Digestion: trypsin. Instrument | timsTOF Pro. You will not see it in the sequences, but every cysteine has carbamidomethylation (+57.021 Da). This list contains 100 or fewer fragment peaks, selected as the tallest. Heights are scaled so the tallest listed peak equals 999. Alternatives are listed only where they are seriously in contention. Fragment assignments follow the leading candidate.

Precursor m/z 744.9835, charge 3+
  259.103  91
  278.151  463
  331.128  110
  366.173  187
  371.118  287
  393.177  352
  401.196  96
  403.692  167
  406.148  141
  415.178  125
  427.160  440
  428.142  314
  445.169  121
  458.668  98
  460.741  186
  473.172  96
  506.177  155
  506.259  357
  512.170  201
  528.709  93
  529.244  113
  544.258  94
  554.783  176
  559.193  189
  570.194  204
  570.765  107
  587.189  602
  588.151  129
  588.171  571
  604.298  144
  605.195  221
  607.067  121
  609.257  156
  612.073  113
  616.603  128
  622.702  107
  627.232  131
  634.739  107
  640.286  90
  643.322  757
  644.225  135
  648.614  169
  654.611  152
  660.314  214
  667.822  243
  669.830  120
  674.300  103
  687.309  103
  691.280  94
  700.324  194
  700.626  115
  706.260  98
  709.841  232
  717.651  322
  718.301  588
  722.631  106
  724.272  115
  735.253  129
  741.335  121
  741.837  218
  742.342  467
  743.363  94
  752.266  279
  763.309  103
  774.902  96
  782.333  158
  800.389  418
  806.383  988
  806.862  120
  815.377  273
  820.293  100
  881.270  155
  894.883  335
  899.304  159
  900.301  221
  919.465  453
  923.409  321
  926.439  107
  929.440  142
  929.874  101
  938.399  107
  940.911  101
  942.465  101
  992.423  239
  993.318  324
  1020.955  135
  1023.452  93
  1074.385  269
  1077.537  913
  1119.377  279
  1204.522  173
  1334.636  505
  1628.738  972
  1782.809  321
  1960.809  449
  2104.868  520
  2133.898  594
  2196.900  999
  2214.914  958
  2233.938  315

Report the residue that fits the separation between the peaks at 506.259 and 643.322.
Gap of 137.063 observed, consistent with residue mass 137.059 for histidine (H).

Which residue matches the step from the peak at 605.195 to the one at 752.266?
Spacing 147.071 -> phenylalanine (F), residue mass 147.068.

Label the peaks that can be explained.
806.383 -> y6, 1628.738 -> y13, 1077.537 -> y9, 643.322 -> y5, 587.189 -> b6-18, 588.171 -> b6-17, 2104.868 -> y18, 1334.636 -> y11, 278.151 -> y2, 919.465 -> y7, 1960.809 -> y16, 427.160 -> b5-18, 506.259 -> y4, 393.177 -> y3, 894.883 -> y14^2, 923.409 -> y15^2, 428.142 -> b5-17, 371.118 -> b4-17, 752.266 -> b7, 667.822 -> y11^2, 605.195 -> b6, 366.173 -> int(HID), 403.692 -> y6^2, 899.304 -> b8, 445.169 -> b5, 741.335 -> y12^2, 724.272 -> a7

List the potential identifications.
QGSDGCFM(ox)QEGTLYHIDMK, probability 99%

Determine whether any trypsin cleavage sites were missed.
Missed sites: 0.